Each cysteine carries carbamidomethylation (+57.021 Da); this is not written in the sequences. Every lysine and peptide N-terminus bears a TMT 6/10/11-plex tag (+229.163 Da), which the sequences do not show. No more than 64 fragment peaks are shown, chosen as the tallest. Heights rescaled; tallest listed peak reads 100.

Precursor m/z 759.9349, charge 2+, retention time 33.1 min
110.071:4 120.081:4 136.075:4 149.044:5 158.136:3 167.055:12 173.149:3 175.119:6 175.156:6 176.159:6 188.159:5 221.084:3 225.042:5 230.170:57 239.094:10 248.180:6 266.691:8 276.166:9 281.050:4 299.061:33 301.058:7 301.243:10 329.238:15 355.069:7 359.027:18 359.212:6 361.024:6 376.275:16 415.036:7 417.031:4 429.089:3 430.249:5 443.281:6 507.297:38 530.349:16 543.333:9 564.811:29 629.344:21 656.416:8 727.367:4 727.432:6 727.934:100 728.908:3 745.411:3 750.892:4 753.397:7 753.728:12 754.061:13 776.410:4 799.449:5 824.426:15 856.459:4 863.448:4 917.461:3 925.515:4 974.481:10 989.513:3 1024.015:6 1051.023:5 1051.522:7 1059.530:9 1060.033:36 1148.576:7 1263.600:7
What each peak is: y1 +K = 376.275 | y3 +PG = 530.349 | y6 +GM(ox)E = 863.448 | b1 +E = 359.212 | b2 +A = 430.249 | b3 +L = 543.333 | b4 +L = 656.416 | b7 +GM(ox)E = 989.513 | y6-CH4SO = 799.449 | b7-CH4SO = 925.515 | precursor-CH4SO^2 = 727.934 | tag ion = 230.170
Candidate: EALLGM(ox)EPGK
Posterior probability: 0.90
Other candidates: none close
Formula: C61[13C]8H117N13[15N]2O20S | Matched intensity: 33% | Cleavages seen: 6 of 9 | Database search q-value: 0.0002 | Protein match: tRNA (N6-threonylcarbamoyladenosine(37)-N6)-methyltransferase TrmO (tsaA, A0A6P1ZH42) | Observed mass: 1517.855 Da

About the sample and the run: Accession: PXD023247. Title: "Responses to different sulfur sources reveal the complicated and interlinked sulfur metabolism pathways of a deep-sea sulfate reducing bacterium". Species sampled: Oceanidesulfovibrio marinus. Experimental condition: run type: fraction series; strain: CS1; material: cells. Proteins were cut into peptides with trypsin. The measurements used Q Exactive Plus as the mass spectrometer and HCD for fragmentation.